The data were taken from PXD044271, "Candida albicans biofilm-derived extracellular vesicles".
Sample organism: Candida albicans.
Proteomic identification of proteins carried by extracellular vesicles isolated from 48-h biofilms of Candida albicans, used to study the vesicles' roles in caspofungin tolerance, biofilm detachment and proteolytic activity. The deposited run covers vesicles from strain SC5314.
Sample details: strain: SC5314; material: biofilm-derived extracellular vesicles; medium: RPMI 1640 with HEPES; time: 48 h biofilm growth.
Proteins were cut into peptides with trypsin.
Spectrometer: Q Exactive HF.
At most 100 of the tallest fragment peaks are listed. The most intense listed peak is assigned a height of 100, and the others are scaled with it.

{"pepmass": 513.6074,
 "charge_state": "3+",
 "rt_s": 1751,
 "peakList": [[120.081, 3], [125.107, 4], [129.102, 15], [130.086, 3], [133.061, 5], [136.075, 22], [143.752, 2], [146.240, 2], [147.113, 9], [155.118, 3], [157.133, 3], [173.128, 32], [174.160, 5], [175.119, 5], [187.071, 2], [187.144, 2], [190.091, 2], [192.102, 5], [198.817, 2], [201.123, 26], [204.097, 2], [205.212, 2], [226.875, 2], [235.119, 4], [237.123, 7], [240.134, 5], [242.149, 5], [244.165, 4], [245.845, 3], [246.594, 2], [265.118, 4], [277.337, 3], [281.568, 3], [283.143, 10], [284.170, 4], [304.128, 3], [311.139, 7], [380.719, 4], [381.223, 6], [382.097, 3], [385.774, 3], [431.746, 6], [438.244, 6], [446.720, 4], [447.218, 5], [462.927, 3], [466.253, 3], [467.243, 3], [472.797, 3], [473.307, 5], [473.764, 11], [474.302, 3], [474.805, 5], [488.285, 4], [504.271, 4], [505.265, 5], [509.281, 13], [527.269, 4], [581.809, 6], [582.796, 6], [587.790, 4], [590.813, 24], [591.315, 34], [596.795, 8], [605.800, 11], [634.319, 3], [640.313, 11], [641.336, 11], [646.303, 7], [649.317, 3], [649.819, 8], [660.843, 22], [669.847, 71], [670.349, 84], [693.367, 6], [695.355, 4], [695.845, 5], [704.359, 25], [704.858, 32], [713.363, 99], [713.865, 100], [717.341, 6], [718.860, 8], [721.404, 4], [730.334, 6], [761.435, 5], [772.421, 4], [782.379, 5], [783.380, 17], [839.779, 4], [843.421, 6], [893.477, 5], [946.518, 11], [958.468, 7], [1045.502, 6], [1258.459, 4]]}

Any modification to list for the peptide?
No reportable modification.

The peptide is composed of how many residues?
A total of 15 residues.

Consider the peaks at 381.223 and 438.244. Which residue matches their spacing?
The separation is 57.021, consistent with glycine (G) at residue mass 57.021.

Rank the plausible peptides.
LSGTYAPRPSAGPHK, very high, 99%

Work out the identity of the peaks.
y1 at 147.113, y2 at 284.170, y3 at 381.223, y4 at 438.244, y5 at 509.281, y7 at 693.367, y9 at 946.518, y9^2 at 473.764, y11^2 at 590.813, y12^2 at 641.336, y13^2 at 669.847, y14^2 at 713.363, b2 at 201.123, y1-H2O at 129.102, y1-NH3 at 130.086, y11-H2O^2 at 581.809, y13-H2O^2 at 660.843, y14-H2O^2 at 704.359, b3-H2O at 240.134, a2 at 173.128, int PH at 235.119, int TY-CO at 237.123, int TY at 265.118, imm Y at 136.075, y11^2 isotope at 591.315, y13^2 isotope at 670.349, y14-H2O^2 isotope at 704.858, y14^2 isotope at 713.865

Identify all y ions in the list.
y1, y2, y3, y4, y5, y7, y9, y11, y12, y13 and y14.

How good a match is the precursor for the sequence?
Taking 513.6073 as the calculated m/z, the error equals +0.2 ppm.

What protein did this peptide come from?
Small ribosomal subunit protein eS4 (RPS42, A0A1D8PCI6), residues 23 to 37 (not unique: other genes encoding it, 1).

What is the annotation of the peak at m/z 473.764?
The ion observed at m/z 473.764 is y9^2. It represents the last 9 residues (PRPSAGPHK), charge 2+.